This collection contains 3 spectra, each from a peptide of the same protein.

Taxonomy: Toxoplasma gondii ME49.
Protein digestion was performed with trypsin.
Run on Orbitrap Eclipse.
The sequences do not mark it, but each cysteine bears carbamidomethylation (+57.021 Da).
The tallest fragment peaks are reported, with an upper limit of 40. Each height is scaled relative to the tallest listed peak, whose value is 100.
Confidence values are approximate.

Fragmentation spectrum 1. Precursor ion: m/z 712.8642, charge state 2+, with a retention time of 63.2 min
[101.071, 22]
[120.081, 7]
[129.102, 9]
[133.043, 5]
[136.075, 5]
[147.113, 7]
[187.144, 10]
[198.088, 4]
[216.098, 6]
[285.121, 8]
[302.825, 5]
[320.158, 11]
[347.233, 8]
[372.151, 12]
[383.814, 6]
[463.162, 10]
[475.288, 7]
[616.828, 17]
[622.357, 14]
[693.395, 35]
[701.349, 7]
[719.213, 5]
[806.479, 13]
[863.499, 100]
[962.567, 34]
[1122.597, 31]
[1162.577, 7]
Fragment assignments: 147.11 -> y(1) +K; 347.23 -> y(3) +SL; 475.29 -> y(4) +Q; 622.36 -> y(5) +F; 693.40 -> y(6) +A; 806.48 -> y(7) +I; 863.50 -> y(8) +G; 962.57 -> y(9) +V; 1122.60 -> y(10) +C; 463.16 -> b(4); 129.10 -> y(1)-18; 616.83 -> y(11)-18^2; 285.12 -> b(3)-18; 198.09 -> internal SQ-18; 216.10 -> internal SQ; 101.07 -> imm Q; 120.08 -> imm F; 133.04 -> imm C(cam)
Best match: SSQCVGIAFQSLK
How sure: confident, 99%

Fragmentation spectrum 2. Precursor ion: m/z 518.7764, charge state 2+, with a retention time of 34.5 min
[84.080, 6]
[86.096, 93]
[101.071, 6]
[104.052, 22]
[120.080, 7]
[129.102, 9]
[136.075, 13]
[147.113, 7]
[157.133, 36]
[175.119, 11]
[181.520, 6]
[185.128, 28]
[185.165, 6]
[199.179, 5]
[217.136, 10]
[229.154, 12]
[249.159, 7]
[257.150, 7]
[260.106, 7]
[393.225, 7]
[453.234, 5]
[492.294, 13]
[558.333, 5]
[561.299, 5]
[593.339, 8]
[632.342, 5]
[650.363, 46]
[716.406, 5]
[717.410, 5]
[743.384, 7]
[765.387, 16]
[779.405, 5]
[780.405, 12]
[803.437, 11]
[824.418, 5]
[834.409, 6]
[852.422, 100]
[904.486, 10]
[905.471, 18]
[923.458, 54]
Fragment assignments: 175.12 -> y(1) +R; 393.23 -> y(3) +AF; 492.29 -> y(4) +V; 593.34 -> y(5) +T; 650.36 -> y(6) +G; 765.39 -> y(7) +D; 852.42 -> y(8) +S; 923.46 -> y(9) +A; 185.13 -> b(2) +IA; 834.41 -> y(8)-18; 157.13 -> a(2); 86.10 -> imm L/I; 120.08 -> imm F
Best match: IASDGTVAFR
How sure: confident, 99%

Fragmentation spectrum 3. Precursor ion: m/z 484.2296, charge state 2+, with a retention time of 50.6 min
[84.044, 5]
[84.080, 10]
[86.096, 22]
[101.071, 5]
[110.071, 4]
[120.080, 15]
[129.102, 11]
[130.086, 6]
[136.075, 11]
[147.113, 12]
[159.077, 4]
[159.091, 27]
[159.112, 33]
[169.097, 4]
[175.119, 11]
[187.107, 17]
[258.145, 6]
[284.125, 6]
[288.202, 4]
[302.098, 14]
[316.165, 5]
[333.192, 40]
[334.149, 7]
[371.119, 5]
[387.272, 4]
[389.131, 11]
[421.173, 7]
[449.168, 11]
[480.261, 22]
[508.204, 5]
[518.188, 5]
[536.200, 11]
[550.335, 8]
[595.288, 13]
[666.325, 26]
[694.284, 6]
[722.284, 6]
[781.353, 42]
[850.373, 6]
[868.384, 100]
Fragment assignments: 147.11 -> y(1) +K; 333.19 -> y(2) +W; 480.26 -> y(3) +F; 595.29 -> y(4) +D; 666.33 -> y(5) +A; 781.35 -> y(6) +D; 868.38 -> y(7) +S; 187.11 -> b(2) +VS; 129.10 -> y(1)-18; 130.09 -> y(1)-17; 316.17 -> y(2)-17; 850.37 -> y(7)-18; 169.10 -> b(2)-18; 284.13 -> b(3)-18; 159.11 -> a(2); 302.10 -> internal DAD; 389.13 -> internal SDAD; 449.17 -> internal DADF; 84.08 -> imm K-17; 120.08 -> imm F; 159.09 -> imm W
Best match: VSDADFWK
How sure: confident, 99%

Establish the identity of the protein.
Trypsin domain-containing protein (TGME49_277850, S8GAM6).

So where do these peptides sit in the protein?
VSDADFWK (367-374), SSQCVGIAFQSLK (448-460), IASDGTVAFR (549-558).

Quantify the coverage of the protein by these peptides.
31 of its 748 residues (4%).